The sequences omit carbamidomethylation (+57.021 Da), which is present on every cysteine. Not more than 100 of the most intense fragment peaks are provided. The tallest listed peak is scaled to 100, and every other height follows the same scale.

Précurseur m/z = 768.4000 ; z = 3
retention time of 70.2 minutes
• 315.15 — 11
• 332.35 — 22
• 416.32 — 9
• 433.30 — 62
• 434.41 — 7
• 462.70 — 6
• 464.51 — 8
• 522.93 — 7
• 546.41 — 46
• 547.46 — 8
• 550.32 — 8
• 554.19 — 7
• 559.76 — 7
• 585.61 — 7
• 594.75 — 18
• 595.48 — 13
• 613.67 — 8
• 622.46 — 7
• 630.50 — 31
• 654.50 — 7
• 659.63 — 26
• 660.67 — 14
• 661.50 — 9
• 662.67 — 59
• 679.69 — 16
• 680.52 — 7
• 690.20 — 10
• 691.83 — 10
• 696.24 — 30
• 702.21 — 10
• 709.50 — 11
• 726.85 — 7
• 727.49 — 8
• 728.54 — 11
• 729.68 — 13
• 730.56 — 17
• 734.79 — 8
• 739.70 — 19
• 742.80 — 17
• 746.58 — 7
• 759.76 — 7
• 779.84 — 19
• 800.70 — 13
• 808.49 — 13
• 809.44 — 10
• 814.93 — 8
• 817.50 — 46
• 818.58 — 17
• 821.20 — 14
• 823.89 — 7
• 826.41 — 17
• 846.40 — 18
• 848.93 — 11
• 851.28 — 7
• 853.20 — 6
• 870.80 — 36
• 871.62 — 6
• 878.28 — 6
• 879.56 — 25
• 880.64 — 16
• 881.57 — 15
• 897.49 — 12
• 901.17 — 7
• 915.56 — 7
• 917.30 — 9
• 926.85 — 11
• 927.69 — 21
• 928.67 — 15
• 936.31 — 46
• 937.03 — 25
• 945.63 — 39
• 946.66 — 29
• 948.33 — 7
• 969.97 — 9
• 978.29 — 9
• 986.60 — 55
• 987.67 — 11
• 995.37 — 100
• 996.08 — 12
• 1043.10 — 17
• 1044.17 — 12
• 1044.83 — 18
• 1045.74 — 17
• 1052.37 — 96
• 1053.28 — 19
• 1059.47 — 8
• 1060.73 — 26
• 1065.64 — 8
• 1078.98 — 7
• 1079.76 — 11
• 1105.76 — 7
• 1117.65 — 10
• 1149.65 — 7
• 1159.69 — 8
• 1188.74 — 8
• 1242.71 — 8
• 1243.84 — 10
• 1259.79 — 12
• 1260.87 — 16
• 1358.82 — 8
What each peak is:
332.35: y3
433.30: y4
546.41: y5
659.63: y6
746.58: y7
817.50: y8
945.63: y9
1044.83: y10
522.93: y10²⁺
1243.84: y13
622.46: y13²⁺
739.70: y15²⁺
995.37: y20²⁺
1052.37: y21²⁺
727.49: b7
826.41: b8
897.49: b9
1060.73: b10
1117.65: b11
1188.74: b12
1259.79: b13
630.50: b13²⁺
1358.82: b14
779.84: b16²⁺
936.31: b19²⁺
986.60: b20²⁺
416.32: y4-NH3
728.54: y7-H2O
709.50: b7-H2O
808.49: b8-H2O
1242.71: b13-NH3
870.80: b18-H2O²⁺
879.56: b18²⁺ or b9-H2O
434.41: y4 iso1
547.46: y5 iso1
660.67: y6 iso1
818.58: y8 iso1
Ranking: {"SINPDEAVAYGAAVQASILTGQK": "very strong, 99%"}
PTMs: none; Chemical formula: C100H163N27O35; Monoisotopic mass: 2302.1805 Da; Cleavages seen: 16 of 22; Precursor neutral mass: 2302.178 Da

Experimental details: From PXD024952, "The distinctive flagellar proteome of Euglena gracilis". Material from Euglena gracilis was analysed. Proteomic study of the flagella and pellicle of the photosynthetic protist Euglena gracilis. Isolated flagellar and pellicle fractions were each compared with whole cell lysate, three replicates each, to find proteins enriched in each fraction. The digest was prepared with trypsin. The fragmentation method was CID, and the measurements were made on LTQ Orbitrap Velos. Fragment masses are of low resolution, good to about 0.5 m/z.